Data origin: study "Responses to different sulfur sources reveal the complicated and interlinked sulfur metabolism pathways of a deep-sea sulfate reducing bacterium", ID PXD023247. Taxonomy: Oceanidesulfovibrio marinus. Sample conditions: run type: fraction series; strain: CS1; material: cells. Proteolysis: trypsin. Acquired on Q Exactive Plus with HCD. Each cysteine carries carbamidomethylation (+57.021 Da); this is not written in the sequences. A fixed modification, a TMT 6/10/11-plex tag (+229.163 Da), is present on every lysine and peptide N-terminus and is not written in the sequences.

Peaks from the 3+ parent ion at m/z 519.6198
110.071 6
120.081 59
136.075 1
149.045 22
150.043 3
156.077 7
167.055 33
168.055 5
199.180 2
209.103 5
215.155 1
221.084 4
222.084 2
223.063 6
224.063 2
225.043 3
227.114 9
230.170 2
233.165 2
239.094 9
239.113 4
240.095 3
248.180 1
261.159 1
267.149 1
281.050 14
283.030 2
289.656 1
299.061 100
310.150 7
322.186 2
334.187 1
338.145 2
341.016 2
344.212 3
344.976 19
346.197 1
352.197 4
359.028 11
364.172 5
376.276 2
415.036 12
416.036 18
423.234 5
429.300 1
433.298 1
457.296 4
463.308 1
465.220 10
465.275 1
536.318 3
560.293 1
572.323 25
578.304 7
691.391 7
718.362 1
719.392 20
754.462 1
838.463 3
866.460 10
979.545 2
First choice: NIDFFLITHAH, 0.99
Modified residues: only the fixed ones
Share of listed intensity explained: 41%
Backbone bonds with an ion: 10 of 10
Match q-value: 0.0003
Taxon: Oceanidesulfovibrio marinus
Measured neutral mass: 1555.838 Da
Termini: one end was not made by the enzyme
Stretches of unproven order: none
Annotated peaks:
110.071 6 imm(H)
120.081 59 imm(F)
136.075 1 ?
149.045 22 ?
150.043 3 ?
156.077 7 y1
167.055 33 ?
168.055 5 ?
199.180 2 ?
209.103 5 y2-H2O
215.155 1 ?
221.084 4 ?
222.084 2 ?
223.063 6 ?
224.063 2 ?
225.043 3 ?
227.114 9 y2
230.170 2 cleaved tag
233.165 2 ?
239.094 9 ?
239.113 4 ?
240.095 3 ?
248.180 1 ?
261.159 1 ?
267.149 1 ?
281.050 14 ?
283.030 2 ?
289.656 1 y5 2+
299.061 100 ?
310.150 7 int. THA
322.186 2 ?
334.187 1 int. ITH-H2O
338.145 2 ?
341.016 2 ?
344.212 3 b1
344.976 19 ?
346.197 1 y6 2+
352.197 4 int. ITH
359.028 11 ?
364.172 5 y3
376.276 2 ?
415.036 12 ?
416.036 18 ?
423.234 5 int. ITHA
429.300 1 a2
433.298 1 ?
457.296 4 b2
463.308 1 ?
465.220 10 y4
465.275 1 ?
536.318 3 ?
560.293 1 y5-H2O
572.323 25 b3
578.304 7 y5
691.391 7 y6
718.362 1 ?
719.392 20 b4
754.462 1 ?
838.463 3 y7
866.460 10 b5
979.545 2 b6